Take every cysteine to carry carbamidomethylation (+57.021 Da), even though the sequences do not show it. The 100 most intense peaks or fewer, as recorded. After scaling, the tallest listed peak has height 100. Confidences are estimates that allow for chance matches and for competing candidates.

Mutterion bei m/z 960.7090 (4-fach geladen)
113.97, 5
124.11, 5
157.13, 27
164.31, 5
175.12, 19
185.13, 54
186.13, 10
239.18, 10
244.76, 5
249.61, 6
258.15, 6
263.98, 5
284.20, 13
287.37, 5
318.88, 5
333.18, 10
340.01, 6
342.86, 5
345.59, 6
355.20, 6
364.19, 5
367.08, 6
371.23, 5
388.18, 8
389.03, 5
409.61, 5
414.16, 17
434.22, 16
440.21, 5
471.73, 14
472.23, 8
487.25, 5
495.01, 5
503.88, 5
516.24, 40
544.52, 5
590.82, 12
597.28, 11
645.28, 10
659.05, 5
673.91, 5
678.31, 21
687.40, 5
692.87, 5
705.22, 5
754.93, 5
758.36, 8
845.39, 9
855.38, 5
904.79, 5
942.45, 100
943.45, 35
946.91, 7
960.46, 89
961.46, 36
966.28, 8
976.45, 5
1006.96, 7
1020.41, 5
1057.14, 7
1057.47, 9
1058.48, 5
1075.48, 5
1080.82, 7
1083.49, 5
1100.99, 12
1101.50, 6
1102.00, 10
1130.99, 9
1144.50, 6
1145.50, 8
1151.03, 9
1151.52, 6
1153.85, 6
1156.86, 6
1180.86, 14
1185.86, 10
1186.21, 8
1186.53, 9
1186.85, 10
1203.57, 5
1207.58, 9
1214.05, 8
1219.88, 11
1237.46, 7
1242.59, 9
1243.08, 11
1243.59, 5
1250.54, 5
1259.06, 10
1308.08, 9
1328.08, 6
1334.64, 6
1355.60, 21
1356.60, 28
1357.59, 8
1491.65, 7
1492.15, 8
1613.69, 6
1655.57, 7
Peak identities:
175.12  y1
516.24  y4
645.28  y5
758.36  y6
845.39  y7
942.45  y8
471.73  y8(2+)
1144.50  y10
1355.60  y12
678.31  y12(2+)
946.91  y18(2+)
1130.99  y21(2+)
1491.65  y28(2+)
1156.86  y32(3+)
1185.86  y33(3+)
185.13  b2
284.20  b3
371.23  b4
1242.59  b24(2+)
157.13  a2
258.15  internal AVS
388.18  internal STQA
414.16  internal PNSD
186.13  b2 13C
472.23  y8(2+) 13C
943.45  y8 13C
1145.50  y10 13C
1243.08  b24(2+) 13C
1243.59  b24(2+) 13C2
1356.60  y12 13C
1492.15  y28(2+) 13C
Hits: {"IAVSTQAWNQHSGVVRPDGHSQGAPNSDPSLEPEDR via the M+1 peak": "probable"}
PTMs: none
Source protein: Double-stranded RNA-specific adenosine deaminase (ADAR, P55265)
Position in protein: 197-232
Observed mass: 3838.807 Da (M+1 peak)
Stretches of unproven order: I1-A2, T5-W8, N9-V15, R16-D18, G19-A24, P25-N26, S27-D28, P33-D35

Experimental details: The sample analysed here came from Homo sapiens. Experimental condition: clinical group: histologically normal; time: adult; material: B cells; extract: basic reversed-phase peptide fractionation; method: basic reversed-phase fractionation, LTQ Orbitrap Elite; fraction: 11. Proteins were cut into peptides with trypsin. Ion dissociation was performed by HCD.